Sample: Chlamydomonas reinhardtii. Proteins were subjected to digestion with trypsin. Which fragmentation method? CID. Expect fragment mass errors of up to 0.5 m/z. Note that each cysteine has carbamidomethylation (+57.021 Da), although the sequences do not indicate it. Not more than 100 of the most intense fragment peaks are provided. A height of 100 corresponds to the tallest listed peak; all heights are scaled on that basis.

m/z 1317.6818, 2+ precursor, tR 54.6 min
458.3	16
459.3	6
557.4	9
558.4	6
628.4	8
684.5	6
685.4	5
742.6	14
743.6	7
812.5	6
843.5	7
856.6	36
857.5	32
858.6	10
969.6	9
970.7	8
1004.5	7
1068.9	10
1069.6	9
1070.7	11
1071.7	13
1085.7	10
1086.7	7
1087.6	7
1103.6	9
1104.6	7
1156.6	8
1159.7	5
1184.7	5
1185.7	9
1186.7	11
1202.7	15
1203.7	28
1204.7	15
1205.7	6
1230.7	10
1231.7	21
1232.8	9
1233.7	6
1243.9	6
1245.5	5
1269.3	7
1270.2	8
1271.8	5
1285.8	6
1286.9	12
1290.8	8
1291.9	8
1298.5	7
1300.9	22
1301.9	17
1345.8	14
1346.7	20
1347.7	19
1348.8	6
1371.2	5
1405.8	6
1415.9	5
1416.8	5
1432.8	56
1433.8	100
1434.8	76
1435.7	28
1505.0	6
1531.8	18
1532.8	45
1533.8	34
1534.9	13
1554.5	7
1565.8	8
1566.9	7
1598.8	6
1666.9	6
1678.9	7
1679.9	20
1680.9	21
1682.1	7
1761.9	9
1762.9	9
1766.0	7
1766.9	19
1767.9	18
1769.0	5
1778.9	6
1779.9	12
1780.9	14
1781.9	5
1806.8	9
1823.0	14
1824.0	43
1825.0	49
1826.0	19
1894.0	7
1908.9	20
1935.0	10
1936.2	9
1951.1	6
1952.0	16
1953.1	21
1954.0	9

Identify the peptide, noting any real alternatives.
VTDAIIAQGSFVSDCTINNAVIGIR
Est. probability: 99%

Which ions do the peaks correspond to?
y(4) 458.3; y(4) 13C 459.3; y(5) 557.4; y(6) 628.4; b(7) 684.5; y(7) 742.6; y(7) 13C 743.6; b(8) 812.5; y(8) 856.6; y(9) 969.6; y(10) 1070.7; b(11)-H2O 1085.7; b(11) 1103.6; b(11) 13C 1104.6; b(12)-H2O 1184.7; b(12)-NH3 1185.7; b(12) 1202.7; y(11) 1230.7; b(13)-H2O 1271.8; y(12) 1345.8; y(13)-NH3 1415.9; y(13)-NH3 13C 1416.8; y(13) 1432.8; y(14) 1531.8; y(15) 1678.9; b(17)-NH3 1761.9; b(17)-NH3 13C 1762.9; y(16) 1766.0; b(17) 1778.9; y(17) 1823.0; y(18) 1951.1

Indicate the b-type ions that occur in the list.
b7, b8, b11, b12 and b17.

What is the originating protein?
Glucose-1-phosphate adenylyltransferase (CHLRE_13g567950v5, A0A2K3CZF3), residues 389 to 413.